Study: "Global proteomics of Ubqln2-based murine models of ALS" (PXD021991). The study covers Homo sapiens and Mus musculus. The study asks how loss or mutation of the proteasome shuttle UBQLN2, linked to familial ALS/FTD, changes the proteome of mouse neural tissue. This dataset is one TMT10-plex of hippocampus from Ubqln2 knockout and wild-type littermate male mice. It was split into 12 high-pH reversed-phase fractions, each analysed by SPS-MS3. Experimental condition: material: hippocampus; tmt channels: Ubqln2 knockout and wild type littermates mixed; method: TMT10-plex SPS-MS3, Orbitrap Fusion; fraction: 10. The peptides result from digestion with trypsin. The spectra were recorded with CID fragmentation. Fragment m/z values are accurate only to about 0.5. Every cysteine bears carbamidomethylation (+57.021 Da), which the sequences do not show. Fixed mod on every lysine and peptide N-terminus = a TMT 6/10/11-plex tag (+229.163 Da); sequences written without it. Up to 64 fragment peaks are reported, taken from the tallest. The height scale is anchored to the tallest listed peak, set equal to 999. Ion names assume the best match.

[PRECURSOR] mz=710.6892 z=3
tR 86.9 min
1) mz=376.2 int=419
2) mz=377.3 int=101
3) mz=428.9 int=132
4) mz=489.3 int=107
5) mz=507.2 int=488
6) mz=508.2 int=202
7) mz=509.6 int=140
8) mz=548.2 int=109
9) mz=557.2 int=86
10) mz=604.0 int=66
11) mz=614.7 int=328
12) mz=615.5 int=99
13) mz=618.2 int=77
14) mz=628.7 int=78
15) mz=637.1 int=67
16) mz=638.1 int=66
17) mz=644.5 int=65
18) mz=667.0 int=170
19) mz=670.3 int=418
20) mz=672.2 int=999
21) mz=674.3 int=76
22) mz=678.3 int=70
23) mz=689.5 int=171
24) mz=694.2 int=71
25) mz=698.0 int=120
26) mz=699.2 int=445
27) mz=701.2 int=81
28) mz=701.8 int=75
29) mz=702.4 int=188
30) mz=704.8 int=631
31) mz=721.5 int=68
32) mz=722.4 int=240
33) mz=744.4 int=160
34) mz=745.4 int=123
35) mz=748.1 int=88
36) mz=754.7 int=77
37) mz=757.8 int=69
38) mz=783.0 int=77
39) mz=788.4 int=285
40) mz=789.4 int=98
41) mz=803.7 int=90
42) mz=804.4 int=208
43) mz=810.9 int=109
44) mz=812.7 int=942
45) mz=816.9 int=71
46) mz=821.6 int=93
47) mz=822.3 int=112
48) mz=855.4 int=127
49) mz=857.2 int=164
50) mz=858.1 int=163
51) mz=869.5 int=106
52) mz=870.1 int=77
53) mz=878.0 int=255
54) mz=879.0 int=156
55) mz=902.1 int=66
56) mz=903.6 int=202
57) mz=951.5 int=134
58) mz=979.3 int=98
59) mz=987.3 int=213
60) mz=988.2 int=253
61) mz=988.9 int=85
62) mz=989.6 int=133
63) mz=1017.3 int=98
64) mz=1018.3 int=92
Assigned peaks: y1 376.2, y2 507.2, y3 670.3, y5 855.4, y8²⁺ 557.2, y9²⁺ 637.1, b3 548.2, b5 744.4, b7 1017.3, b11²⁺ 667.0, b13²⁺ 812.7, b14²⁺ 878.0, y2-H2O 489.3, y12-H2O²⁺ 783.0, prec-H2O³⁺ 704.8, y1+i 377.3, y2+i 508.2
Candidate: ASCPVLCSGNGQYMK
Confidence in the match: 99%
Modifications: only the fixed ones
Theoretical neutral mass: 2129.0473 Da
Cleavages seen: 9 of 14
Measured neutral mass: 2129.046 Da